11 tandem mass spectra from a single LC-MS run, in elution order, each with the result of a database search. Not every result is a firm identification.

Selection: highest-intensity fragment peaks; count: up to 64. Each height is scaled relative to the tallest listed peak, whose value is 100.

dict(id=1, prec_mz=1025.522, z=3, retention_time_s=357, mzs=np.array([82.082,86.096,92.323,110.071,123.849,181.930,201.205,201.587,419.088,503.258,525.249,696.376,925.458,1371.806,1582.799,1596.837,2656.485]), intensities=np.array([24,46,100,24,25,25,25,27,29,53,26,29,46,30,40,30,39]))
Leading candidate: [iTRAQ4plex]-ETQPPDLPTTALGGC[Carbamidomethyl]PSDWIQFLNK[iTRAQ4plex] as its M+1 isotope
Reliability: 35%
Other contenders: none found
Precursor neutral mass: 3073.544 Da (M+1 peak)
Matched peaks: y10++ at 696.376, b3 at 503.258, b7 at 925.458, imm. L/I at 86.096

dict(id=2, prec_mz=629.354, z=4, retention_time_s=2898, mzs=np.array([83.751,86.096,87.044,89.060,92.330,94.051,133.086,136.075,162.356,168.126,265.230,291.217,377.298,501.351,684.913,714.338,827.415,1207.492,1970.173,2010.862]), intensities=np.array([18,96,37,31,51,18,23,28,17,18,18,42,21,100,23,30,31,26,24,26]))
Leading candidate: [iTRAQ4plex]-DLPEDIYVVIEIPANADPIK[iTRAQ4plex] as its M+2 isotope
Reliability: 55%
Other contenders: none found
Precursor neutral mass: 2513.387 Da (M+2 peak)
Matched peaks: y1 at 291.217, y3 at 501.351, b5 at 714.338, b6 at 827.415, imm. L/I at 86.096, imm. Y at 136.075

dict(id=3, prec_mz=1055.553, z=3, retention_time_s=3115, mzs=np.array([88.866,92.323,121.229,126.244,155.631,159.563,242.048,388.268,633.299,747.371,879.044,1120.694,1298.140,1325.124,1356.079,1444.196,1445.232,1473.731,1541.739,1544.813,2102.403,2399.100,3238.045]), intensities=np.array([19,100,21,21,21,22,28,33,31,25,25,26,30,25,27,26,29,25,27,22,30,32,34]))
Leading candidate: [iTRAQ4plex]-SGTDGAIALTGVDEAYTLEEFQHLLPK[iTRAQ4plex] as its M+1 isotope
Reliability: 55%
Other contenders: none found
Precursor neutral mass: 3163.637 Da (M+1 peak)
Matched peaks: y2 at 388.268, b6 at 633.299

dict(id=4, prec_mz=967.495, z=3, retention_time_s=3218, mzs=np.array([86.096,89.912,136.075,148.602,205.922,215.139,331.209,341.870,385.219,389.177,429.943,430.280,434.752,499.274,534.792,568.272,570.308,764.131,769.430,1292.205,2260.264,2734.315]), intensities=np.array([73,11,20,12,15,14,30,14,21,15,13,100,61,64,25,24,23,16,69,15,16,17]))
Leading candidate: [iTRAQ4plex]-EAWNQANQSGAMGDLTALQMIFSK[iTRAQ4plex] as its M+1 isotope
Reliability: 30%
Other contenders: none found
Precursor neutral mass: 2899.463 Da (M+1 peak)
Matched peaks: y5 at 769.430, y5++ at 385.219, imm. L/I at 86.096

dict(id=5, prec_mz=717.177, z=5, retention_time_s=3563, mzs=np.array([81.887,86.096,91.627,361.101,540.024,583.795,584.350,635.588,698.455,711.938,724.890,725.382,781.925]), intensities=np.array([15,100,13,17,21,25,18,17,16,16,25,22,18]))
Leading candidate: [iTRAQ4plex]-LSPAYSLGSLTGASPC[Carbamidomethyl]QSPC[Carbamidomethyl]VQRK[iTRAQ4plex]LSSGDLR as its M+1 isotope
Reliability: 55%
Other contenders: none found
Precursor neutral mass: 3580.849 Da (M+1 peak)
Matched peaks: y12++ at 781.925, imm. L/I at 86.096

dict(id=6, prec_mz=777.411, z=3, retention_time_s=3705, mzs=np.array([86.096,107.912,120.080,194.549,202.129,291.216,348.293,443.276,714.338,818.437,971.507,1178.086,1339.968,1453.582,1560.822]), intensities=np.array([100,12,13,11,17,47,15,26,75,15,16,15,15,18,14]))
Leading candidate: [iTRAQ4plex]-GGLAGPDGTK[iTRAQ4plex]SVFGQM[Oxidation]C[Carbamidomethyl]AK[iTRAQ4plex] as its M+1 isotope
Reliability: 60%
Other contenders: none found
Precursor neutral mass: 2329.211 Da (M+1 peak)
Matched peaks: y1 at 291.216, y11 at 1560.822, b1 at 202.129, b4 at 443.276, imm. L/I at 86.096, imm. F at 120.080

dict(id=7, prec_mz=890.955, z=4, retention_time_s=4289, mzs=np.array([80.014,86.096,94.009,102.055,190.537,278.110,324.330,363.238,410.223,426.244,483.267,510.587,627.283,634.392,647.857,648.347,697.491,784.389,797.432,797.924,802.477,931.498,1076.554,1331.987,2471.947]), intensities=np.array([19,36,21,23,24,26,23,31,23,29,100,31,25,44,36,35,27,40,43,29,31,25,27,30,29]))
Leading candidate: [iTRAQ4plex]-ILHTLLASGEDALDFTQESEPSYISDVGPPGR as its M+2 isotope
Reliability: 60%
Other contenders: none found
Precursor neutral mass: 3559.791 Da (M+2 peak)
Matched peaks: y4 at 426.244, y5 at 483.267, y8 at 784.389, b11++ at 647.857, b14++ at 797.432, imm. L/I at 86.096, imm. E at 102.055

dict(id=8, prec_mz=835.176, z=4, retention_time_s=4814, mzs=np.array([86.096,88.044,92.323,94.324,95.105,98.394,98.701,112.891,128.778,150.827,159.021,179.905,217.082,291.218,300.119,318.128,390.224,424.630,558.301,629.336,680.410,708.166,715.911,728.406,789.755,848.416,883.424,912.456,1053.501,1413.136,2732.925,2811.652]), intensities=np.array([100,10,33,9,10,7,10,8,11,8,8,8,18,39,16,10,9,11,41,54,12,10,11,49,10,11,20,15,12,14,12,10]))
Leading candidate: [iTRAQ4plex]-NIADAVNSVLTDTIADMSQDTSIHEFIK[iTRAQ4plex] as its M+1 isotope
Reliability: 35%
Other contenders: [iTRAQ4plex]-NIADAVN[Deamidated]SVLTDTIADMSQDTSIHEFIK[iTRAQ4plex] (25%)
The 1 Da shift has two readings: isotope or deamidation.
Precursor neutral mass: 3336.675 Da (M+1 peak)
Matched peaks under the best match: y1 at 291.218, y4 at 680.410, y14++ at 883.424, b4 at 558.301, b5 at 629.336, b6 at 728.406, b8-NH3 at 912.456, internal-TD at 217.082, internal-TDT-H2O at 300.119, internal-TDT at 318.128, imm. L/I at 86.096

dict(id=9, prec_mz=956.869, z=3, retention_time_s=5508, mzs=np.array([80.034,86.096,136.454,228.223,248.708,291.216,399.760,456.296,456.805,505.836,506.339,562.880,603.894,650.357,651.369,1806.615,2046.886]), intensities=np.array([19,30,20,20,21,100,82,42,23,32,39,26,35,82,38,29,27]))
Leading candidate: [iTRAQ4plex]-GK[iTRAQ4plex]PNIIVLTMDDLGYGQLPFDK[iTRAQ4plex] as its M+2 isotope
Reliability: 60%
Other contenders: none found
Precursor neutral mass: 2867.585 Da (M+2 peak)
Matched peaks: y1 at 291.216, b5++ at 399.760, b6++ at 456.296, b7++ at 505.836, b9-H2O++ at 603.894, imm. L/I at 86.096, b7++ isotope at 506.339

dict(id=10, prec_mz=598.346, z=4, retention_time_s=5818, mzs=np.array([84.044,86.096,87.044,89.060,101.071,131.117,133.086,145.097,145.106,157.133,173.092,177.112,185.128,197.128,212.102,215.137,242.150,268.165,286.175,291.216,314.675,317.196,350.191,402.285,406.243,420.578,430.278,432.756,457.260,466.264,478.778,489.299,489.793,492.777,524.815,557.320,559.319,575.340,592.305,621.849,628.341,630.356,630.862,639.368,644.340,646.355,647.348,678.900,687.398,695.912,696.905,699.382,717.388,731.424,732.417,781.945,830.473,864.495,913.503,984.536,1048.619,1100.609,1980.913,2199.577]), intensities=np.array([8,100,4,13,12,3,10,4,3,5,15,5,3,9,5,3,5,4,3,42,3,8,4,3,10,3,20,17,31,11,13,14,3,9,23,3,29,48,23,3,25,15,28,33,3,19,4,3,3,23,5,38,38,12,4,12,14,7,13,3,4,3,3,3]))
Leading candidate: [iTRAQ4plex]-EEQIVQLLNSVQAK[iTRAQ4plex]NDK[iTRAQ4plex] as its M+2 isotope
Reliability: 45%
Other contenders: [iTRAQ4plex]-EEQIVQLLNSVQAK[iTRAQ4plex]N[Deamidated]DK[iTRAQ4plex] as its M+1 isotope (30%)
The 1 Da shift has two readings: isotope or deamidation.
Precursor neutral mass: 2389.355 Da (M+2 peak)
Matched peaks under the best match: y1 at 291.216, y2 at 406.243, b4 at 644.340, y13-NH3++ at 864.495, imm. E-H2O at 84.044, imm. L/I at 86.096, imm. Q at 101.071

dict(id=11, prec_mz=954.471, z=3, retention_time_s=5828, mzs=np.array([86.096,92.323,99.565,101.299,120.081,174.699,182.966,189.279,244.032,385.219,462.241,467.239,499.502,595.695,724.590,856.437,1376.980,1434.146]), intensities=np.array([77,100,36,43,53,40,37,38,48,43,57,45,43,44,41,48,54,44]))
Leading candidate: unknown
Precursor neutral mass: 2860.391 Da

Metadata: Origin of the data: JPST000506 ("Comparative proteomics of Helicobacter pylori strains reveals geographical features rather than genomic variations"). Sample conditions: organism: Helicobacter pylori. For digestion, trypsin was used.